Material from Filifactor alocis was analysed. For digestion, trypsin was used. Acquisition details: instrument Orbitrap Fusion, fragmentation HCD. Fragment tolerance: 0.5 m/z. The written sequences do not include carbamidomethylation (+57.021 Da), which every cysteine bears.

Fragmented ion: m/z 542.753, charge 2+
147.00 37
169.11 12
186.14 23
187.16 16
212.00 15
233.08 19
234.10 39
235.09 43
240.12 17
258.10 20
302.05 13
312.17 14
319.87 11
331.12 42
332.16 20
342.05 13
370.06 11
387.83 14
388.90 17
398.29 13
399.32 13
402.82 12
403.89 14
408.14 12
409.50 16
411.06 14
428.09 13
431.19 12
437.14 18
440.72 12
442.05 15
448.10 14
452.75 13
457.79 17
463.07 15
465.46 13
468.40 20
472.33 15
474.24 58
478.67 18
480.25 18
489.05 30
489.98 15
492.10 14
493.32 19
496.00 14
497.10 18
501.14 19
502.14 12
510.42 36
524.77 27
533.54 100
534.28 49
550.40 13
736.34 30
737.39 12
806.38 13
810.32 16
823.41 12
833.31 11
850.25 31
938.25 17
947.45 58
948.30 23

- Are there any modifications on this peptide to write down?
  The answer is no.

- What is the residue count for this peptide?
  9 residues long.

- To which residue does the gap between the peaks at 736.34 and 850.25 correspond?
  The gap is 113.91, which matches asparagine (N), residue mass 114.04.

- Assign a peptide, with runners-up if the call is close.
  HPNWSMGQK, probability 0.99

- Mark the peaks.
  533.54  precursor-H2O++
474.24  y(8)++
947.45  y(8)
235.09  b(2)
331.12  b(3)-H2O
147.00  y(1)
850.25  y(7)
736.34  y(6)
948.30  y(8) M+1
258.10  y(2)-NH3
810.32  b(7)
463.07  y(4)
737.39  y(6) M+1
833.31  y(7)-NH3

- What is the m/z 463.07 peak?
  What appears at m/z 463.07 is y(4), namely the last 4 residues (MGQK), charge 1+.

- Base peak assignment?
  Peak at m/z 533.54, assigned precursor-H2O++: the whole peptide after loss of water.

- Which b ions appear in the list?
  b2 and b7.